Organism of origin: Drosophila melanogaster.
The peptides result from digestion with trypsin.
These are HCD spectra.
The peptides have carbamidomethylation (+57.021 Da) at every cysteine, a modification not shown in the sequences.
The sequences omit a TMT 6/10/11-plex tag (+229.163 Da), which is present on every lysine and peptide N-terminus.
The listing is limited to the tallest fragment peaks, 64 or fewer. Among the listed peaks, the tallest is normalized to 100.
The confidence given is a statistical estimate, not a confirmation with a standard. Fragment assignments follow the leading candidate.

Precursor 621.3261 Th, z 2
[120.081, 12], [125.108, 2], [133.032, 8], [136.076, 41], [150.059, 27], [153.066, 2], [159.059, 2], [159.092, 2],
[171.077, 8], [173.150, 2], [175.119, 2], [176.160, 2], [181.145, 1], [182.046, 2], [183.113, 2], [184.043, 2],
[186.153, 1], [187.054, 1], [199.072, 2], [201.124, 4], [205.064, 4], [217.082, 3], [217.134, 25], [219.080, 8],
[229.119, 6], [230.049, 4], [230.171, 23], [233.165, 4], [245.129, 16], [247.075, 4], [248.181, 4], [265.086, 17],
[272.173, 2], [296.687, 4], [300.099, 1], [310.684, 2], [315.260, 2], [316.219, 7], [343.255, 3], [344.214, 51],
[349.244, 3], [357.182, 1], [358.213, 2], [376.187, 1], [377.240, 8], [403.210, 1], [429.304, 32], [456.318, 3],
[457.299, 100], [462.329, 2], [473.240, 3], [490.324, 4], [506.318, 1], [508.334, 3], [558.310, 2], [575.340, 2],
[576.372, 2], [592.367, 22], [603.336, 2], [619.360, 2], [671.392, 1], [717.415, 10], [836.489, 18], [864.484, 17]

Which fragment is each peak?
- 150.059: y(1)+
- 265.086: y(2)+
- 344.214: b(1)+
- 457.299: b(2)+
- 717.415: b(4)+
- 864.484: b(5)+
- 247.075: y(2)-H2O+
- 603.336: b(3)-NH3+
- 316.219: a(1)+
- 429.304: a(2)+
- 592.367: a(3)+
- 836.489: a(5)+
- 201.124: internal-ID-CO
- 217.134: internal-PF-CO
- 229.119: internal-ID
- 245.129: internal-PF
- 358.213: internal-PFI
- 376.187: internal-FID
- 473.240: internal-PFID
- 120.081: F immonium
- 136.076: Y immonium
- 230.171: cleaved tag

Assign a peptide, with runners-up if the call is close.
NLYPFIDM
Confidence: 0.99

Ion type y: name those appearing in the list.
y1 and y2.

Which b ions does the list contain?
b1, b2, b4 and b5.

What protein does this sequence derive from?
Aspartate aminotransferase (Got2-RA, H5V866), residues 239 to 246 (other genes whose proteins hold it: 1).